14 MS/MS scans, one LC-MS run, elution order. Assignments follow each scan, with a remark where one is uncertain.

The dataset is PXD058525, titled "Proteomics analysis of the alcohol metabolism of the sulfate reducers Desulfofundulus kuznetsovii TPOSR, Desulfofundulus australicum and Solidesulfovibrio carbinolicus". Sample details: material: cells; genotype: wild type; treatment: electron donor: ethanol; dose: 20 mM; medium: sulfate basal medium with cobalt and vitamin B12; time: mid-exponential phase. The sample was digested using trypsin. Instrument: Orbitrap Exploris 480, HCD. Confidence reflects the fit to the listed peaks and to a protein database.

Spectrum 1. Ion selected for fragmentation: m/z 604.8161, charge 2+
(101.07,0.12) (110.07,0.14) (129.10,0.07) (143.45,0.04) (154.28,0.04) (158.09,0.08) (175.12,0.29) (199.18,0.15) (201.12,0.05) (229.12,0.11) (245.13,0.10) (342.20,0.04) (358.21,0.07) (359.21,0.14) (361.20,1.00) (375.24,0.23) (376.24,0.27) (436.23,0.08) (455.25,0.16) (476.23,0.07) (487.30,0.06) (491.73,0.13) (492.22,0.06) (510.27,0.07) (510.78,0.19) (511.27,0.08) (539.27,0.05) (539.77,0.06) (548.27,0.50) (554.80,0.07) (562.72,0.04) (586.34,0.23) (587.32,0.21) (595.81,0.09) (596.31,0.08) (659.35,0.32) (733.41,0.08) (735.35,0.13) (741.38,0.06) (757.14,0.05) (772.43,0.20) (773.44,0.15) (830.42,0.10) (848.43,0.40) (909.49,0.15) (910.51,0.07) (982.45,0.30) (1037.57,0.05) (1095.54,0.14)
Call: ILDGS(-h2o)HKDWR, 80%; alternatively ILD(-h2o)GSHKDWR, 10%
Localization is not certain.
Protein: Glyceraldehyde-3-phosphate dehydrogenase (gap, A0A4P6HKA0)
Peak assignments for the first candidate:
- 110.07: immonium H
- 158.09: y1-NH3
- 175.12: y1
- 199.18: a2
- 229.12: internal LD
- 342.20: b3
- 361.20: y2
- 476.23: y3
- 491.73: y8^2+
- 539.27: y9-H2O^2+
- 539.77: y9-H2O^2+ isotope
- 548.27: y9^2+
- 595.81: prec-H2O^2+
- 596.31: prec-NH3^2+
- 733.41: b7
- 741.38: y5
- 830.42: b8-H2O
- 848.43: b8
- 982.45: y8
- 1095.54: y9

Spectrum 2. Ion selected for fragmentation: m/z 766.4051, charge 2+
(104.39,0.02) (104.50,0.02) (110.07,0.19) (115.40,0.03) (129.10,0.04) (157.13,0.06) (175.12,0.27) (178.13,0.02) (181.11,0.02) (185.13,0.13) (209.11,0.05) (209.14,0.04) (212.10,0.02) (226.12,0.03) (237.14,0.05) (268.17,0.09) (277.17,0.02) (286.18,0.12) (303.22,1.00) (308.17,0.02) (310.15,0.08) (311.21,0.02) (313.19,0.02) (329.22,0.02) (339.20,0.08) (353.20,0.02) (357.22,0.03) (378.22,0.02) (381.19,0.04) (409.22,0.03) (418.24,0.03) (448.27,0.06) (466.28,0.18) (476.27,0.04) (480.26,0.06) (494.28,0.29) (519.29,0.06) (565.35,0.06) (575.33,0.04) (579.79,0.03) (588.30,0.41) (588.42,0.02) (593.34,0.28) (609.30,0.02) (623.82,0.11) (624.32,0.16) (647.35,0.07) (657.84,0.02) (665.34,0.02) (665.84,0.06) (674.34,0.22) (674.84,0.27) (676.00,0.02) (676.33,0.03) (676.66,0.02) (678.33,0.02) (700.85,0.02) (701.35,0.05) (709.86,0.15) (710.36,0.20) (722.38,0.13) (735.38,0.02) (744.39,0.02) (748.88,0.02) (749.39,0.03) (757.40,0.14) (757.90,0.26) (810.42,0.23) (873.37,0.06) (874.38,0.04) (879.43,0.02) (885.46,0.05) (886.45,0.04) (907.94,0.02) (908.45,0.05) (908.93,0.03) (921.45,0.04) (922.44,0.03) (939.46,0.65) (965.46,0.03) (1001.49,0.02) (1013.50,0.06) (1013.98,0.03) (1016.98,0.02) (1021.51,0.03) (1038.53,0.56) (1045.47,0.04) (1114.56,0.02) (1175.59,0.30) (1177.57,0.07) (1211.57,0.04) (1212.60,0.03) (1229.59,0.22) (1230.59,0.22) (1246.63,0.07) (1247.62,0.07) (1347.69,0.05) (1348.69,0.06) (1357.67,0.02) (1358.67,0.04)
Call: IATAHVEYQTDKR, 99%
Precursor error: +10.8 ppm; Bonds covered: 12 of 12; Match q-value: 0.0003; Protein: Elongation factor Tu (tuf, A0A4P6HN18); Peptide ends: one end was not made by the enzyme
Peak assignments:
- 110.07: immonium H
- 157.13: a2
- 175.12: y1
- 181.11: internal AH-CO
- 185.13: b2
- 209.11: internal AH
- 209.14: internal HV-CO
- 237.14: internal HV
- 268.17: b3-H2O
- 286.18: b3
- 303.22: y2
- 308.17: internal AHV
- 310.15: internal TAH
- 329.22: a4
- 339.20: b4-H2O
- 357.22: b4
- 381.19: internal ATAH
- 409.22: internal TAHV
- 418.24: y3
- 466.28: a5
- 476.27: b5-H2O
- 494.28: b5
- 519.29: y4
- 565.35: a6
- 575.33: b6-H2O
- 588.30: y9^2+
- 593.34: b6
- 623.82: y10^2+
- 624.32: y10^2+ isotope
- 647.35: y5
- 665.34: y11-H2O^2+
- 674.34: y11^2+
- 674.84: y11^2+ isotope
- 700.85: y12-H2O^2+
- 701.35: y12-NH3^2+
- 709.86: y12^2+
- 710.36: y12^2+ isotope
- 722.38: b7
- 757.40: prec-H2O^2+
- 757.90: prec-NH3^2+
- 810.42: y6
- 885.46: b8
- 921.45: y7-H2O
- 922.44: y7-NH3
- 939.46: y7
- 1021.51: y8-NH3
- 1038.53: y8
- 1114.56: b10
- 1175.59: y9
- 1211.57: b11-H2O
- 1229.59: b11
- 1230.59: b11 isotope
- 1246.63: y10
- 1347.69: y11
- 1348.69: y11 isotope

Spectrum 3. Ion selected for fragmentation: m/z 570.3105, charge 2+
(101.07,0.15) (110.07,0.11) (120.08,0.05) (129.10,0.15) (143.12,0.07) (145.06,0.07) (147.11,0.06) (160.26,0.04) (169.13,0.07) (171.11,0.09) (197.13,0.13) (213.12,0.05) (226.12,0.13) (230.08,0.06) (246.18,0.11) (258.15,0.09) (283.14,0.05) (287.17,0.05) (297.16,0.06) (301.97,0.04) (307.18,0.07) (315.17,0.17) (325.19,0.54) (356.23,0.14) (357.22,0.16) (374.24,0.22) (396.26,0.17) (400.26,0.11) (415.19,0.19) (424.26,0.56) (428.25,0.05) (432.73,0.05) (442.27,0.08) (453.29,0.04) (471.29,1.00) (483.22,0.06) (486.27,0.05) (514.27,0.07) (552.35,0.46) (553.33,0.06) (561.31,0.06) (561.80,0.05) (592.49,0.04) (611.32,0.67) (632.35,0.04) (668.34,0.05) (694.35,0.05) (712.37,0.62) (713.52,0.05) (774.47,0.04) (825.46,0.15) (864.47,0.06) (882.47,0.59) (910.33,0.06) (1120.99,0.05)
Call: SGLGLTPVND(-h2o)GK, 85%
Precursor error: +7.2 ppm; Bonds covered: 8 of 11; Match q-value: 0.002; Protein: Ribosome-recycling factor (frr, A0A4P6HIY7)
Peak assignments:
- 129.10: y1-H2O
- 145.06: b2
- 147.11: y1
- 258.15: b3
- 283.14: y3-H2O
- 297.16: b4-H2O
- 315.17: b4
- 400.26: a5
- 415.19: y4
- 428.25: b5
- 432.73: y9-H2O^2+
- 514.27: y5
- 561.31: prec-H2O^2+
- 561.80: prec-NH3^2+
- 611.32: y6
- 694.35: y7-H2O
- 712.37: y7
- 825.46: y8
- 864.47: y9-H2O
- 882.47: y9

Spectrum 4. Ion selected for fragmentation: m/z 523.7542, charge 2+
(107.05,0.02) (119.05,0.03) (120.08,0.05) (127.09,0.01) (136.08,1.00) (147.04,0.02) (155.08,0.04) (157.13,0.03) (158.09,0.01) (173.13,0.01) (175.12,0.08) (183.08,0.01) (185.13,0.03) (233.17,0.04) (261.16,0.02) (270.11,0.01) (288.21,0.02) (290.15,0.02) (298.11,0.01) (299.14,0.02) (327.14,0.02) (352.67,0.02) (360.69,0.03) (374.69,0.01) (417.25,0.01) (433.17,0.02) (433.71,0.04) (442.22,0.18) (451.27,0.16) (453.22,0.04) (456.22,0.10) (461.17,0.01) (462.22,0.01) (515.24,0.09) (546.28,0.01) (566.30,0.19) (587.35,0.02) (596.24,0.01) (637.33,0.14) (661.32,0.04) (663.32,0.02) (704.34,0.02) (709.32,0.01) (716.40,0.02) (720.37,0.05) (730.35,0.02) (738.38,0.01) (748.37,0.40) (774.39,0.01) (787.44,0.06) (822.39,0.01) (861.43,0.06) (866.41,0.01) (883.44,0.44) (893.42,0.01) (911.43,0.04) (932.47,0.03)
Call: YYT(-h2o)ADYLR, 90%
Precursor error: +6.6 ppm; Bonds covered: 7 of 7; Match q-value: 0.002; Protein: Dissimilatory-type sulfite reductase subunit alpha (dsrA, A0A4P6I528)
Peak assignments:
- 127.09: internal T(-h2o)A-CO
- 136.08: immonium Y
- 155.08: internal T(-h2o)A
- 158.09: y1-NH3
- 175.12: y1
- 270.11: internal T(-h2o)AD
- 288.21: y2
- 299.14: a2
- 327.14: b2
- 360.69: y6^2+
- 433.17: internal YT(-h2o)AD
- 433.71: y7-NH3^2+
- 442.22: y7^2+
- 451.27: y3
- 515.24: prec-NH3^2+
- 566.30: y4
- 596.24: b5
- 637.33: y5
- 720.37: y6
- 866.41: y7-NH3
- 883.44: y7

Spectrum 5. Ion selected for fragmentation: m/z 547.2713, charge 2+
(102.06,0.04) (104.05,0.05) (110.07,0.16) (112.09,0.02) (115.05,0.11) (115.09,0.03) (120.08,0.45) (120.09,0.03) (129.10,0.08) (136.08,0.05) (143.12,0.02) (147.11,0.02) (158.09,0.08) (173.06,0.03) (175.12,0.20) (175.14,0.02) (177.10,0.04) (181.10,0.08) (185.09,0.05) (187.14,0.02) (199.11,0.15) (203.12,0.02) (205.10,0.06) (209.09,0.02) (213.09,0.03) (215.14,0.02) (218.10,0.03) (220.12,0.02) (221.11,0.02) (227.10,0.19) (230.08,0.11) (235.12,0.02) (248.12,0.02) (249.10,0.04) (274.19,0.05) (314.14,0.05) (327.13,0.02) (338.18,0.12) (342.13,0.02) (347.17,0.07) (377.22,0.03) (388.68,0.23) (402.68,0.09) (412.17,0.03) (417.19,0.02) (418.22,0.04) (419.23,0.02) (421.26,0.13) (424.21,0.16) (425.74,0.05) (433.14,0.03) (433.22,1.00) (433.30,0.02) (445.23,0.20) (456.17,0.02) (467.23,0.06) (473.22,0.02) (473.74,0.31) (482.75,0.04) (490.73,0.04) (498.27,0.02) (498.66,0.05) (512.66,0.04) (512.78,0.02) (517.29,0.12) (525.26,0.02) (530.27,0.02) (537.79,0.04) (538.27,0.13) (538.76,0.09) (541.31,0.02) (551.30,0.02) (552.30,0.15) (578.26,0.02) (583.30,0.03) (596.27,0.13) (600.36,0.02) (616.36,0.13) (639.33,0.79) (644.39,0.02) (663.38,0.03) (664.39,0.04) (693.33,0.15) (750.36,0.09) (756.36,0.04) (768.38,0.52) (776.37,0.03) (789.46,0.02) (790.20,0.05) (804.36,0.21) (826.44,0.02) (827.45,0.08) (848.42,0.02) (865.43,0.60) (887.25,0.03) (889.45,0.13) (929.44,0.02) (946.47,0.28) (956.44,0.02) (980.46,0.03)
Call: FGLT(-h2o)PEEYR, 90%
Precursor error: +3.7 ppm; Bonds covered: 8 of 8; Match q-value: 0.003; Protein: Transcriptional regulator (C3Y92_05515, A0A4P6HZB3)
Peak assignments:
- 102.06: immonium E
- 112.09: immonium R-NH3
- 120.08: immonium F
- 136.08: immonium Y
- 158.09: y1-NH3
- 175.12: y1
- 177.10: a2
- 205.10: b2
- 338.18: y2
- 347.17: y5^2+
- 388.68: y6^2+
- 445.23: y7^2+
- 467.23: y3
- 473.74: y8^2+
- 498.27: b5
- 538.27: prec-H2O^2+
- 538.76: prec-NH3^2+
- 578.26: y4-H2O
- 596.27: y4
- 693.33: y5
- 756.36: b7
- 889.45: y7
- 929.44: y8-NH3
- 946.47: y8

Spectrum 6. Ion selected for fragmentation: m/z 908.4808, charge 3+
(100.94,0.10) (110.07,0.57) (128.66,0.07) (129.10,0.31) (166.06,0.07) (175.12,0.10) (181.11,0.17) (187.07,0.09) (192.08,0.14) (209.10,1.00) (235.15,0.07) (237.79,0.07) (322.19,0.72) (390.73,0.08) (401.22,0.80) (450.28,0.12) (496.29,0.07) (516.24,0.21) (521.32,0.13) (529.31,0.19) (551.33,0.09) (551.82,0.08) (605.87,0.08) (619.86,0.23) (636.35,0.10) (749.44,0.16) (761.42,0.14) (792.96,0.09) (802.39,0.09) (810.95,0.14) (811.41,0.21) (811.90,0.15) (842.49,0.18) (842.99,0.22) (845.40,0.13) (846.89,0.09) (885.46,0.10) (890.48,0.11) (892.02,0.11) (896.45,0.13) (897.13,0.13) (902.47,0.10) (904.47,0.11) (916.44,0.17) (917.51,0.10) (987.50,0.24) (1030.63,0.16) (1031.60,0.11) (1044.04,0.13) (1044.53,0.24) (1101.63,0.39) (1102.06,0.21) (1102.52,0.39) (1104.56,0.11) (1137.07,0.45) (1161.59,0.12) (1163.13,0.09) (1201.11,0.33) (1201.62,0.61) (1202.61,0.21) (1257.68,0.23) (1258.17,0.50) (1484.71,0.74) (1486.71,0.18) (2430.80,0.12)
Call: AHLKADLPLAAHPDAVWALTDDPER as its M+1 isotope, 99%
Bonds covered: 16 of 24; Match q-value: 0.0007; Protein: Pyruvate formate lyase-activating protein (C3Y92_14165, A0A4P6HNS1)
Peak assignments:
- 110.07: immonium H
- 175.12: y1
- 181.11: a2
- 209.10: b2
- 322.19: b3
- 401.22: y3
- 450.28: b4
- 516.24: y4
- 521.32: b5
- 551.33: b11^2+
- 619.86: b12^2+
- 636.35: b6
- 749.44: b7
- 761.42: b15^2+
- 802.39: y14-H2O^2+
- 810.95: b16^2+
- 845.40: y7
- 846.89: y15^2+
- 902.47: prec-NH3^3+
- 916.44: y8
- 987.50: y18^2+
- 1044.04: y19^2+
- 1044.53: y19^2+ isotope
- 1101.63: b11
- 1102.52: y9
- 1137.07: y21^2+
- 1161.59: b22^2+
- 1201.11: y22^2+
- 1201.62: b23-NH3^2+
- 1257.68: y23^2+
- 1484.71: y13

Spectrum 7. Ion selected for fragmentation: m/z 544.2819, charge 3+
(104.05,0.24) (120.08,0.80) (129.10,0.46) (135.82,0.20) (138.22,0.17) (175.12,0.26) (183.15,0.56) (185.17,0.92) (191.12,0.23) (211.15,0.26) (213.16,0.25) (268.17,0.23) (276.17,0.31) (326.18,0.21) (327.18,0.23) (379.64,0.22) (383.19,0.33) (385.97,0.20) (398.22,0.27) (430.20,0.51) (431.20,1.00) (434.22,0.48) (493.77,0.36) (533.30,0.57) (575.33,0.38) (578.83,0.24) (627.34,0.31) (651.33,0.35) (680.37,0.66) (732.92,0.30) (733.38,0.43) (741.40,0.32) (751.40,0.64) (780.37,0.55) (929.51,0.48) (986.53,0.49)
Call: KDLYMEVAFVTGEK as its M+1 isotope, 90%
Bonds covered: 6 of 13; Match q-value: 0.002; Protein: Phenylacetate--CoA ligase family protein (C3Y92_07680, A0A4P6HKR7)
Peak assignments:
- 104.05: immonium M
- 120.08: immonium F
- 129.10: y1-H2O
- 431.20: internal MEVA
- 434.22: y4
- 533.30: y5
- 651.33: b5
- 680.37: y6
- 733.38: y7-H2O
- 751.40: y7
- 780.37: b6

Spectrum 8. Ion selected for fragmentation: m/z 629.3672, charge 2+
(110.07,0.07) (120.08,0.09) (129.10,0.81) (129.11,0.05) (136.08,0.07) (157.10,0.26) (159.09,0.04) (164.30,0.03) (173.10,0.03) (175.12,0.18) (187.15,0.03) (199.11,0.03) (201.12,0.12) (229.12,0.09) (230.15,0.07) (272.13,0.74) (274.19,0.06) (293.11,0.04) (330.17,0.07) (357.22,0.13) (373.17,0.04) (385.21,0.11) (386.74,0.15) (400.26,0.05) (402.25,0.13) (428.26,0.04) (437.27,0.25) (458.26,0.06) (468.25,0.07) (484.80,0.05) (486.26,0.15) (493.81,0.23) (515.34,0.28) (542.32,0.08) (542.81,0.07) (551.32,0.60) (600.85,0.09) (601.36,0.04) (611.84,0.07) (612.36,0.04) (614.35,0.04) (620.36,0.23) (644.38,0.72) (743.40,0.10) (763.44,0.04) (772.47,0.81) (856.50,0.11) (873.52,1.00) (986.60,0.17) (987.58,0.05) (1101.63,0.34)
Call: GVDLTKEIQVR, 99%
Precursor error: +8.7 ppm; Bonds covered: 10 of 10; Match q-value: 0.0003; Protein: Large ribosomal subunit protein bL25 (rplY, A0A4P6HIM1); Peptide ends: one end was not made by the enzyme
Peak assignments:
- 129.10: a2
- 129.11: immonium R
- 157.10: b2
- 175.12: y1
- 201.12: internal DL-CO
- 229.12: internal DL
- 230.15: internal TK
- 272.13: b3
- 274.19: y2
- 330.17: internal DLT
- 357.22: a4
- 385.21: b4
- 386.74: y6^2+
- 402.25: y3
- 428.26: y7-H2O^2+
- 437.27: y7^2+
- 458.26: a5
- 468.25: b5-H2O
- 484.80: y8-H2O^2+
- 486.26: b5
- 493.81: y8^2+
- 515.34: y4
- 542.32: y9-H2O^2+
- 542.81: y9-NH3^2+
- 551.32: y9^2+
- 600.85: y10^2+
- 614.35: b6
- 620.36: prec-H2O^2+
- 644.38: y5
- 743.40: b7
- 772.47: y6
- 856.50: y7-NH3
- 873.52: y7
- 986.60: y8
- 1101.63: y9

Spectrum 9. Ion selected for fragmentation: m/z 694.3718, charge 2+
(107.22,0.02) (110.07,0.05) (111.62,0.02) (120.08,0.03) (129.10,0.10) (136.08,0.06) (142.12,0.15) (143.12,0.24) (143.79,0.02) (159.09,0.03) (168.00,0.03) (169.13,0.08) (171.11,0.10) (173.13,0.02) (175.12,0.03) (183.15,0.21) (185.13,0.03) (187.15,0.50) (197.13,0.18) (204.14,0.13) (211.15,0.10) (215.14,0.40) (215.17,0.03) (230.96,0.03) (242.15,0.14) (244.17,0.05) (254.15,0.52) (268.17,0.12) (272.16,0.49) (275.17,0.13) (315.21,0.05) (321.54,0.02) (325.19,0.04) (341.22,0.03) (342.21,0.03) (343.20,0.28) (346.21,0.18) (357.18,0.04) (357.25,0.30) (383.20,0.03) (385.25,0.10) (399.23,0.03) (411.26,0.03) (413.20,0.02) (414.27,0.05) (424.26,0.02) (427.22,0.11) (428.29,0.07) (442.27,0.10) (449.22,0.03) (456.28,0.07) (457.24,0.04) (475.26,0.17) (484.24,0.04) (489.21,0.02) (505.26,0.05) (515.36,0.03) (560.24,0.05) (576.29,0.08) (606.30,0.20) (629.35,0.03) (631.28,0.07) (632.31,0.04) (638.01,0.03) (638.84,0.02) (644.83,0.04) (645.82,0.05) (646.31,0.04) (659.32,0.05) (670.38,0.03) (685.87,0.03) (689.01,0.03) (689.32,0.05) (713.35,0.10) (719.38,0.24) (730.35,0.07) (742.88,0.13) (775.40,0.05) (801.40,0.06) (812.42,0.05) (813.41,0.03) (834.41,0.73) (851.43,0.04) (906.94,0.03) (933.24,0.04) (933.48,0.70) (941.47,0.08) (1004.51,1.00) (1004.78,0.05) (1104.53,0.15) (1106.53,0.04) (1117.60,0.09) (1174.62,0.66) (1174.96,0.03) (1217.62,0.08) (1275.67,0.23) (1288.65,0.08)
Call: VAIYEVHAGSWR, 80%
Peak assignments:
- 110.07: immonium H
- 136.08: immonium Y
- 143.12: a2
- 159.09: immonium W
- 171.11: b2
- 175.12: y1
- 357.18: y6^2+
- 505.26: y4
- 576.29: y5
- 644.83: y11^2+
- 713.35: y6
- 812.42: b7
- 941.47: y8
- 1104.53: y9
- 1217.62: y10
- 1288.65: y11

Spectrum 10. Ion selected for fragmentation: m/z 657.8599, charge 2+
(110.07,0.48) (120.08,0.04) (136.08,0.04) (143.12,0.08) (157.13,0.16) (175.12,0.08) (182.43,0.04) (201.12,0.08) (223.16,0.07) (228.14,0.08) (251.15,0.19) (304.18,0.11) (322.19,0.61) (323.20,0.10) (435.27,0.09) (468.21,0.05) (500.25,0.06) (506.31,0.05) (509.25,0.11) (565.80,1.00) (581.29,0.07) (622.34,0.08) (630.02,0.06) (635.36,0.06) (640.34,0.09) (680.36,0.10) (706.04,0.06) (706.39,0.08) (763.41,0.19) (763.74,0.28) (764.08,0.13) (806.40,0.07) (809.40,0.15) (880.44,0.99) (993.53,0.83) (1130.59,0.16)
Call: ALHLAEVLAGEGI with a sodium ion in place of a proton (+21.982 Da) (unlocalised), 90%
Protein: (Fe-S)-binding protein (C3Y92_12620, A0A4P6HLF2)
Peak assignments:
- 110.07: immonium H
- 157.13: a2
- 223.16: internal LH-CO
- 251.15: internal LH
- 304.18: b3-H2O
- 322.19: b3
- 435.27: b4
- 468.21: y5
- 506.31: b5
- 565.80: y11^2+
- 581.29: y6
- 622.34: y12^2+
- 635.36: b6
- 680.36: y7
- 809.40: y8
- 880.44: y9
- 993.53: y10
- 1130.59: y11

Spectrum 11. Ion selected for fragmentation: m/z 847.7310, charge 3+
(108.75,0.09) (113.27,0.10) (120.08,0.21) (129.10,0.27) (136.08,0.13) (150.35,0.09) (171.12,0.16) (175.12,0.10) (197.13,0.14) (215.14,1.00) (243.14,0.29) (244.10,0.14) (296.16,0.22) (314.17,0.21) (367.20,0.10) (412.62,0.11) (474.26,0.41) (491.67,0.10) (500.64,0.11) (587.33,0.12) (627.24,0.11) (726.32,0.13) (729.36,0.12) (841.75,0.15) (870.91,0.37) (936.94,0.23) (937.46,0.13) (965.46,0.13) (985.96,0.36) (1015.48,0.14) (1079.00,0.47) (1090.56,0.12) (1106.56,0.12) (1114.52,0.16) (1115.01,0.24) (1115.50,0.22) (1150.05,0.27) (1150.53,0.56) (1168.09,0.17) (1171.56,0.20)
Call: EIAAGEVMPADSIEEAGVFLPETK and a calcium ion in place of two protons (+37.947 Da), position not fixed by the fragments, 40%
Peak assignments:
- 120.08: immonium F
- 129.10: y1-H2O
- 215.14: a2
- 243.14: b2
- 296.16: b3-H2O
- 314.17: b3
- 367.20: b4-H2O
- 474.26: y4
- 587.33: y5
- 870.91: y16^2+
- 985.96: y18^2+
- 1079.00: y20^2+
- 1090.56: y10
- 1114.52: y21^2+
- 1115.01: y21^2+ isotope
- 1150.05: y22^2+

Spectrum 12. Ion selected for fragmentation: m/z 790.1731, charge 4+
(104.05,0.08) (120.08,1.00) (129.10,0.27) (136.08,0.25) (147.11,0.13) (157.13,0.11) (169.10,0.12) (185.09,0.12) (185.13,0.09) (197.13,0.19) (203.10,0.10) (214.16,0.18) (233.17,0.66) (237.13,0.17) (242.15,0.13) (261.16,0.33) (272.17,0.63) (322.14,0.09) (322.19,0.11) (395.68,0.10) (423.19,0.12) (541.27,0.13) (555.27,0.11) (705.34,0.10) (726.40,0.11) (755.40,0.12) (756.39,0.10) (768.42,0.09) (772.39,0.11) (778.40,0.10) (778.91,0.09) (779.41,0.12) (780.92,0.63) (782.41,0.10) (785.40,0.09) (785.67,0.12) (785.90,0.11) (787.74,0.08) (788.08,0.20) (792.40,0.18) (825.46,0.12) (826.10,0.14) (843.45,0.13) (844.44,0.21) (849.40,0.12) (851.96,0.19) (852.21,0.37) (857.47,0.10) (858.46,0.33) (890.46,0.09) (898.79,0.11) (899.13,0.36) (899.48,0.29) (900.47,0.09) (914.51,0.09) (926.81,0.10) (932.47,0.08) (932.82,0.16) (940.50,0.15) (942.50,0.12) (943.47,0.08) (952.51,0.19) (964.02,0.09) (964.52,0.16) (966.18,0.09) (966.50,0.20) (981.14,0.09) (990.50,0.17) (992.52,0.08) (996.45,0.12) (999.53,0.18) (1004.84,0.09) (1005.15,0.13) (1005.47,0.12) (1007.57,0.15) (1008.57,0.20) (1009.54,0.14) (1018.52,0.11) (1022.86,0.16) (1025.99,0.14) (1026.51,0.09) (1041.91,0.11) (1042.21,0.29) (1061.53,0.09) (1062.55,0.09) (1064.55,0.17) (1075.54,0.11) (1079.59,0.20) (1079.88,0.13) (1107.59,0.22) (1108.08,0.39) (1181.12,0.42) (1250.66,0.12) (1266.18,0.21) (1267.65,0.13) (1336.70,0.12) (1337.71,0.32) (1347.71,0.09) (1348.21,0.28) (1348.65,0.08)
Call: LFTTYGIFSEAELKSREEIYLEQYVK as its M+1 isotope, 90%
Bonds covered: 13 of 25; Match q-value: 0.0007; Protein: Glutamine synthetase type III (C3Y92_15645, A0A4P6HNE3)
Peak assignments:
- 120.08: immonium F
- 129.10: y1-H2O
- 136.08: immonium Y
- 147.11: y1
- 233.17: a2
- 261.16: b2
- 322.14: internal TYG
- 423.19: internal TTYG
- 726.40: y11-H2O^2+
- 778.91: y12^2+
- 779.41: y12^2+ isotope
- 785.40: prec-H2O^4+
- 785.67: prec-NH3^4+
- 787.74: y19^3+
- 788.08: y19^3+ isotope
- 792.40: b14-NH3^2+
- 844.44: b15^2+
- 898.79: y22^3+
- 899.13: y22^3+ isotope
- 899.48: y14^2+
- 932.47: y23^3+
- 942.50: y7
- 943.47: b8
- 964.02: y15^2+
- 964.52: y15^2+ isotope
- 966.18: y24^3+
- 999.53: y16^2+
- 1107.59: y18^2+
- 1108.08: b19^2+
- 1181.12: y19^2+
- 1266.18: y21^2+
- 1347.71: y22^2+
- 1348.21: y22^2+ isotope

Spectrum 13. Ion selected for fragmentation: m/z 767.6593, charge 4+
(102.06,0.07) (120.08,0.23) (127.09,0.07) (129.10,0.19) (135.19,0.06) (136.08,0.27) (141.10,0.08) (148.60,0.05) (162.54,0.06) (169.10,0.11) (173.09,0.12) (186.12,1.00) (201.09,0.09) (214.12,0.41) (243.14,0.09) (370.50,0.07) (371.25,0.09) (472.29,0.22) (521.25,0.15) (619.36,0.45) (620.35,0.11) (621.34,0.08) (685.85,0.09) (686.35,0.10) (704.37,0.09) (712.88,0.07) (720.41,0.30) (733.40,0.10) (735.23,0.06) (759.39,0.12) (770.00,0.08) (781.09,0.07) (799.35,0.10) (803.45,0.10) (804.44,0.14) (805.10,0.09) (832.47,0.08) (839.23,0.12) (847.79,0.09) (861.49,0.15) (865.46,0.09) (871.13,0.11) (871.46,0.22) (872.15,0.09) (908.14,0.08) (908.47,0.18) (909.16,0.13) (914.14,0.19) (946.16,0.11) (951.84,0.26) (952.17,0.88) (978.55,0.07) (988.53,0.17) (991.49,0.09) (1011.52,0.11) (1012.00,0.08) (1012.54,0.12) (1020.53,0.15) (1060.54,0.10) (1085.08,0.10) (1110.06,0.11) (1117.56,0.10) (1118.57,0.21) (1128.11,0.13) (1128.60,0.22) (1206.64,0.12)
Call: NVIEAEGVSKGFDDRLLFENLTFTVPR as its M+1 isotope, 95%
Bonds covered: 12 of 26; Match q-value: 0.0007; Protein: Energy-dependent translational throttle protein EttA (ettA, A0A4P6I299)
Peak assignments:
- 102.06: immonium E
- 120.08: immonium F
- 186.12: y3^2+
- 214.12: b2
- 371.25: y3
- 472.29: y4
- 619.36: y5
- 720.41: y6
- 804.44: y21^3+
- 871.13: y23^3+
- 871.46: y23^3+ isotope
- 914.14: y24^3+
- 951.84: y25^3+
- 952.17: y25^3+ isotope
- 1011.52: y17-H2O^2+
- 1020.53: y17^2+
- 1060.54: b19^2+
- 1117.56: b20^2+
- 1128.11: y19^2+
- 1206.64: y10-NH3

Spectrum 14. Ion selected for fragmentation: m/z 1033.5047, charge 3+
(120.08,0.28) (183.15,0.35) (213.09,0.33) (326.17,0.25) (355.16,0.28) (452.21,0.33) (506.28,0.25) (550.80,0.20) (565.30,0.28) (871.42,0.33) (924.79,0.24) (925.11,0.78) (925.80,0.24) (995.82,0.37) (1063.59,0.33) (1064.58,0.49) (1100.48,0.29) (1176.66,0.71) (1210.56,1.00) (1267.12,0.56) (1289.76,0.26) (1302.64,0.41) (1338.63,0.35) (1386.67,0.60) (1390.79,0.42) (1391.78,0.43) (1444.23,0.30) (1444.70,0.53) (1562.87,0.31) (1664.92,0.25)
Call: LPDPAAIAEQEEIGDRSSEFAFAFDLMK as its M+1 isotope, 60%
Peak assignments:
- 120.08: immonium F
- 183.15: a2
- 326.17: b3
- 355.16: internal DPAA
- 452.21: internal PDPAA
- 506.28: y4
- 565.30: b6
- 924.79: y25^3+
- 925.11: y25^3+ isotope
- 1210.56: y21^2+
- 1267.12: y22^2+
- 1302.64: y23^2+
- 1386.67: y25^2+